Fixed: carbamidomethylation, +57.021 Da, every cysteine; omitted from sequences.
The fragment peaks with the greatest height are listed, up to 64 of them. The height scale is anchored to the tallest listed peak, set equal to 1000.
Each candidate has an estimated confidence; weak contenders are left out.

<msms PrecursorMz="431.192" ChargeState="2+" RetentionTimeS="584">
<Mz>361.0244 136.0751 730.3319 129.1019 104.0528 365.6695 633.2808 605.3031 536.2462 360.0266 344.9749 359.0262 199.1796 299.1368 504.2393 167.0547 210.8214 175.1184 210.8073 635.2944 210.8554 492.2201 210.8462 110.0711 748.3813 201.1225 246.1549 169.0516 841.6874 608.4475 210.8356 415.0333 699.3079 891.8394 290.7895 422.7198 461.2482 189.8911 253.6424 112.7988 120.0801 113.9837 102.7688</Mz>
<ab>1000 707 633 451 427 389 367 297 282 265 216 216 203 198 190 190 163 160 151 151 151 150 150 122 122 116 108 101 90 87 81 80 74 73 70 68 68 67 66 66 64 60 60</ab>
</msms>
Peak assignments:
175.1184  y1+ +R
246.1549  y2+ +A
504.2393  y4+ +EE
633.2808  y5+ +E
730.3319  y6+ +P
365.6695  y6++
104.0528  immonium M
Peptide call: MPEEEAR - near certain
Modified residues: none; Cleavages seen: 5 of 6; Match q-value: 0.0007; Precursor neutral mass: 860.369 Da; Order not shown by the fragments: none

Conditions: Sample species: Actinia fragacea. The sample: extract: SDT buffer protein extract, trypsin digest. Cleavage enzyme: trypsin. Measurements were performed with Q Exactive HF as the instrument.